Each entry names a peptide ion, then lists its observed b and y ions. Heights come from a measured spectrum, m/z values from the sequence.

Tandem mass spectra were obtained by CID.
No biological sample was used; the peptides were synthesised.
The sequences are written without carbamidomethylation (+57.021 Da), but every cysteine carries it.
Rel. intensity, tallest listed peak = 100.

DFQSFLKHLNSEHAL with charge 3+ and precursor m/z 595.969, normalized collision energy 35
203.139: 6 = y(2)
235.124: 47 = y(4)^2
263.103: 15 = b(2)
340.198: 6 = y(3)
391.161: 8 = b(3)
392.203: 6 = y(7)^2
433.724: 3 = b(7)^2
460.733: 15 = y(8)^2
469.241: 5 = y(4)
478.193: 10 = b(4)
524.780: 15 = y(9)^2
556.273: 16 = y(5)
558.795: 87 = b(9)^2
581.322: 19 = y(10)^2
615.817: 8 = b(10)^2
625.262: 5 = b(5)
654.857: 23 = y(11)^2
659.333: 5 = b(11)^2
670.315: 34 = y(6)
698.373: 100 = y(12)^2
723.854: 24 = b(12)^2
738.346: 8 = b(6)
762.402: 85 = y(13)^2
783.400: 32 = y(7)
792.384: 76 = b(13)^2
827.902: 39 = b(14)^2
835.936: 3 = y(14)^2
866.441: 3 = b(7)
920.458: 16 = y(8)
1003.500: 2 = b(8)
1048.553: 2 = y(9)

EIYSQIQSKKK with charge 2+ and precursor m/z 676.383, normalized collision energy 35
243.134: 12 = b(2)
403.303: 8 = y(3)
406.197: 24 = b(3)
430.272: 20 = y(7)^2
473.788: 24 = y(8)^2
490.335: 36 = y(4)
493.229: 8 = b(4)
539.282: 12 = b(9)^2
555.319: 72 = y(9)^2
603.330: 100 = b(10)^2
611.861: 32 = y(10)^2
618.393: 76 = y(5)
621.288: 28 = b(5)
731.477: 16 = y(6)
859.536: 20 = y(7)
946.568: 24 = y(8)
949.463: 8 = b(8)
1077.557: 8 = b(9)
1109.631: 20 = y(9)
1205.652: 36 = b(10)
1222.715: 16 = y(10)

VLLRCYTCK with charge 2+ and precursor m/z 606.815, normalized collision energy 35
213.160: 14 = b(2)
307.143: 48 = y(2)
326.244: 3 = b(3)
403.223: 2 = b(6)^2
408.191: 30 = y(3)
444.197: 7 = y(6)^2
453.747: 9 = b(7)^2
482.345: 22 = b(4)
500.739: 39 = y(7)^2
533.762: 8 = b(8)^2
557.281: 45 = y(8)^2
571.254: 11 = y(4)
642.376: 16 = b(5)
731.285: 24 = y(5)
805.439: 52 = b(6)
887.386: 19 = y(6)
906.487: 100 = b(7)
1000.470: 41 = y(7)
1066.517: 63 = b(8)
1113.554: 3 = y(8)

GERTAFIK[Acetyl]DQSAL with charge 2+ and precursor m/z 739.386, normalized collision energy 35
290.171: 3 = y(3)
343.172: 4 = b(3)
418.230: 5 = y(4)
444.220: 2 = b(4)
515.257: 17 = b(5)
530.775: 1 = b(9)^2
533.257: 16 = y(5)
594.804: 8 = b(10)^2
638.320: 40 = b(11)^2
646.354: 3 = y(11)^2
662.326: 24 = b(6)
673.839: 100 = b(12)^2
703.362: 45 = y(6)
775.410: 68 = b(7)
816.446: 17 = y(7)
945.515: 68 = b(8)
963.515: 9 = y(8)
1034.552: 3 = y(9)
1060.542: 21 = b(9)
1135.599: 4 = y(10)
1188.601: 20 = b(10)
1275.633: 5 = b(11)

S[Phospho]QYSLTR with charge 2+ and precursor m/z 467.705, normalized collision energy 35
175.119: 8 = y(1)
276.167: 26 = y(2)
296.064: 16 = b(2)
320.177: 7 = y(5)^2
389.251: 24 = y(3)
459.128: 100 = b(3)
476.283: 59 = y(4)
546.160: 10 = b(4)
639.346: 54 = y(5)
659.244: 3 = b(5)
760.291: 2 = b(6)

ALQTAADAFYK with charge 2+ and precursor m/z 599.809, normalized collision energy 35
185.128: 5 = b(2)
310.176: 10 = y(2)
313.187: 13 = b(3)
357.676: 4 = y(6)^2
414.235: 12 = b(4)
457.245: 12 = y(3)
485.272: 42 = b(5)
507.748: 81 = y(9)^2
528.282: 11 = y(4)
556.309: 12 = b(6)
564.290: 3 = y(10)^2
643.309: 27 = y(5)
671.336: 4 = b(7)
714.346: 100 = y(6)
742.373: 5 = b(8)
785.383: 30 = y(7)
886.430: 56 = y(8)
889.441: 8 = b(9)
1014.489: 14 = y(9)
1052.505: 7 = b(10)

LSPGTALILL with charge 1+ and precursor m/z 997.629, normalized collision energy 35
527.282: 5 = b(6)
640.366: 24 = b(7)
753.451: 88 = b(8)
797.513: 100 = y(8)
866.535: 89 = b(9)
884.545: 2 = y(9)

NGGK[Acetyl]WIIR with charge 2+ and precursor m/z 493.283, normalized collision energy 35
172.072: 10 = b(2)
175.119: 42 = y(1)
229.093: 7 = b(3)
288.203: 71 = y(2)
379.240: 7 = y(5)^2
399.199: 39 = b(4)
401.287: 40 = y(3)
407.750: 38 = y(6)^2
436.261: 35 = y(7)^2
585.278: 8 = b(5)
587.366: 100 = y(4)
698.362: 26 = b(6)
757.472: 17 = y(5)
811.446: 26 = b(7)
814.493: 29 = y(6)
871.515: 7 = y(7)